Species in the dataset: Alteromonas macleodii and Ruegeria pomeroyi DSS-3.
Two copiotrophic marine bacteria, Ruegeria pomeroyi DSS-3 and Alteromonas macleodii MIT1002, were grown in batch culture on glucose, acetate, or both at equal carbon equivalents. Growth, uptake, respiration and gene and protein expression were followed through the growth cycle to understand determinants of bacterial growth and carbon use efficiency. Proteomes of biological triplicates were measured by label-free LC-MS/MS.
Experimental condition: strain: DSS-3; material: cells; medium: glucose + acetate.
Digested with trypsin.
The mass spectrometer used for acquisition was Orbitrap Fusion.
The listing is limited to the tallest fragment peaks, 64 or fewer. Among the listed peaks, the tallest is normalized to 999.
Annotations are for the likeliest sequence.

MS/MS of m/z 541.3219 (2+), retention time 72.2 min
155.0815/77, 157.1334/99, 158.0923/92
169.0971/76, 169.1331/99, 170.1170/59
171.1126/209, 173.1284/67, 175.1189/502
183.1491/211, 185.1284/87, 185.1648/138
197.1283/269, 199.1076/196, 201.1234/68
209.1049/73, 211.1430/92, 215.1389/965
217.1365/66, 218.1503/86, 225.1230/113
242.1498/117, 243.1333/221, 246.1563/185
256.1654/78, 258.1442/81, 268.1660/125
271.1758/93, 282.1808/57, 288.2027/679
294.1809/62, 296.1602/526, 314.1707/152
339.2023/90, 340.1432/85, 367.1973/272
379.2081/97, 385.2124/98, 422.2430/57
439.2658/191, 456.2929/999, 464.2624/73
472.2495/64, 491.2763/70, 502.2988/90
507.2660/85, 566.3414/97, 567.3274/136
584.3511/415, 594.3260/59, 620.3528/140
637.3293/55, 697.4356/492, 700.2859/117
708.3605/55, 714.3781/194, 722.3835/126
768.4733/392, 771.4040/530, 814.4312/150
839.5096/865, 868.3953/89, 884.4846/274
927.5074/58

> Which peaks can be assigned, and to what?
175.1189 y(1) +R, 288.2027 y(2) +L, 456.2929 y(4) +PA, 584.3511 y(5) +Q, 697.4356 y(6) +L, 768.4733 y(7) +A, 839.5096 y(8) +A, 243.1333 b(2) +EI, 314.1707 b(3) +A, 385.2124 b(4) +A, 158.0923 y(1)-NH3, 271.1758 y(2)-NH3, 439.2658 y(4)-NH3, 567.3274 y(5)-NH3, 225.1230 b(2)-H2O, 296.1602 b(3)-H2O, 367.1973 b(4)-H2O, 215.1389 a(2), 157.1334 internal-IA-CO, 169.0971 internal-PA, 185.1284 internal-IA, 242.1498 internal-LQ, 256.1654 internal-IAA, 282.1808 internal-PAL, 339.2023 internal-LQP

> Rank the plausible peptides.
1. EIAALQPALR (0.99)
Likely also present: AHMMSAAAMGATAFQK (3+), giving 209.1049 b(2), 340.1432 b(3), 422.2430 y(3), 594.3260 y(5), 700.2859 b(7), 722.3835 y(7)